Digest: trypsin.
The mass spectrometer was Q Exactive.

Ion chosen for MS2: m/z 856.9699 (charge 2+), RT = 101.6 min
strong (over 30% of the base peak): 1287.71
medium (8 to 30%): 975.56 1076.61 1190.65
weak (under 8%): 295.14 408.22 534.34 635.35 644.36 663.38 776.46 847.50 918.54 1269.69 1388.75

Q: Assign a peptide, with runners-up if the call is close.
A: LGGPTPNTGAALEFVLR, probability 99%

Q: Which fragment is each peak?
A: 408.22 is b5-H2O; 534.34 is y4; 635.35 is y12-H2O²⁺; 644.36 is y12²⁺; 663.38 is y5; 776.46 is y6; 847.50 is y7; 918.54 is y8; 975.56 is y9; 1076.61 is y10; 1190.65 is y11; 1269.69 is y12-H2O; 1287.71 is y12; 1388.75 is y13

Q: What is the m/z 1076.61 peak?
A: The peak at m/z 1076.61 is y10: the last 10 residues (TGAALEFVLR), charge 1+.